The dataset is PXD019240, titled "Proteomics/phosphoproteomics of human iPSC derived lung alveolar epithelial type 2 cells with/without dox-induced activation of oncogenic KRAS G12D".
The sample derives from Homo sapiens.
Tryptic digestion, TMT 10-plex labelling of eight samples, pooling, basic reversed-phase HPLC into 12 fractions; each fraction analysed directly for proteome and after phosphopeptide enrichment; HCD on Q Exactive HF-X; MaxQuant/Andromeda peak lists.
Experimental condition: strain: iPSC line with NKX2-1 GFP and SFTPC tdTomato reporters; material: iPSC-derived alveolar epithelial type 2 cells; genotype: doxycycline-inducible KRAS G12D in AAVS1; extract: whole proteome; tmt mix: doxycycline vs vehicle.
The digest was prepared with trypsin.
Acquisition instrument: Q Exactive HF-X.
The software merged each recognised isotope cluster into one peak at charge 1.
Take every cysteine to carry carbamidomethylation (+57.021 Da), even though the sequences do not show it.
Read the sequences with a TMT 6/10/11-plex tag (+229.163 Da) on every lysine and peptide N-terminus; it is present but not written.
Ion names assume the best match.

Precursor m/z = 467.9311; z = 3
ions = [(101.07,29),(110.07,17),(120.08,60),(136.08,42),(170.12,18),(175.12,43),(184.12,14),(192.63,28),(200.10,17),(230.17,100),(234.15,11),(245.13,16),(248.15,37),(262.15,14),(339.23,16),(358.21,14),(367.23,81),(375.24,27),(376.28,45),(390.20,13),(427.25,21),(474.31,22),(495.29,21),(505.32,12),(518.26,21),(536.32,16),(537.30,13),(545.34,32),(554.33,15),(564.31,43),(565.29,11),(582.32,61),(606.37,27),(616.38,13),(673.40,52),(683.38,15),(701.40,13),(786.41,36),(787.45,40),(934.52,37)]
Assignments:
mz,ion
101.07,imm. Q
110.07,imm. H
120.08,imm. F
175.12,y1
184.12,b1^2+
200.10,int(GAA)
230.17,whole tag
245.13,y2-NH3
248.15,b2^2+
262.15,y2
339.23,a1
358.21,y3-NH3
367.23,b1
375.24,y3
474.31,y4
495.29,b2
545.34,y5
554.33,a3
564.31,b3-H2O
565.29,b3-NH3
582.32,b3
616.38,y6
673.40,y7
701.40,parent^2+
786.41,b5
Putative peptide: HQSFGAAVLSR, 99%
Modifications: only the fixed ones | Formula: C59[13C]4H101N18[15N]O17 | Monoisotopic mass: 1400.7727 Da | Mass error: -0.9 ppm | Matched intensity: 69% | Cleavages seen: 10 of 10 | From protein: Rho guanine nucleotide exchange factor 16 (ARHGEF16, Q5VV41) | Taxon: Homo sapiens | Observed mass: 1400.771 Da | Residues whose order the peaks leave open: none